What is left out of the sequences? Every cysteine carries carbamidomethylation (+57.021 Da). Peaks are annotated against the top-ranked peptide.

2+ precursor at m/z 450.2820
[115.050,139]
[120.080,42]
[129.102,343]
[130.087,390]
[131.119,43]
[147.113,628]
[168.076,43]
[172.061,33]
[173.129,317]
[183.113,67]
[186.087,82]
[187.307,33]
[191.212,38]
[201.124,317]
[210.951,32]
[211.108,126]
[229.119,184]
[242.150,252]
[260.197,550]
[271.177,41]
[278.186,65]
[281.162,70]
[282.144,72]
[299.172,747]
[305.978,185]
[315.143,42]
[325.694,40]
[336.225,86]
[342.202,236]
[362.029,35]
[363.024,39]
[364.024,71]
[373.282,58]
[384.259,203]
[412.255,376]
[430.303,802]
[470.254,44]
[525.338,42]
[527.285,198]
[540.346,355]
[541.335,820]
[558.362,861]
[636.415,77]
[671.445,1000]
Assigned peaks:
- 147.113: y1
- 260.197: y2
- 373.282: y3
- 558.362: y5
- 671.445: y6
- 336.225: y6^2
- 229.119: b2
- 342.202: b3
- 527.285: b5
- 129.102: y1-H2O
- 130.087: y1-NH3
- 541.335: y5-NH3
- 384.259: y7-NH3^2
- 211.108: b2-H2O
- 201.124: a2
- 186.087: internal NA
- 299.172: internal LNA
- 412.255: internal LLNA
Match: DLLNAILK (95%)
Formula: C41H74N10O12
Calculated mass: 898.5488 Da
Mass error: +0.8 ppm
Matched intensity: 70%
Bond coverage: 5 of 7
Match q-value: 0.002
Source protein: Phage protein (CD630_09531, Q184A2)
Species: Clostridioides difficile
Residues whose order the peaks leave open: D1-L2, N4-A5

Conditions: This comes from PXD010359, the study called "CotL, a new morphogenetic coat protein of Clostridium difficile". The material is from Clostridioides difficile 630. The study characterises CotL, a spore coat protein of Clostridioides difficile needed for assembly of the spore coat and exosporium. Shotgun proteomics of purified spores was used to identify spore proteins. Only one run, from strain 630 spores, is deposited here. Sample details: strain: 630; material: spores; extract: total spore proteins, urea 8 M. Protease used: trypsin. Fragmentation by HCD; spectra measured on Q Exactive HF.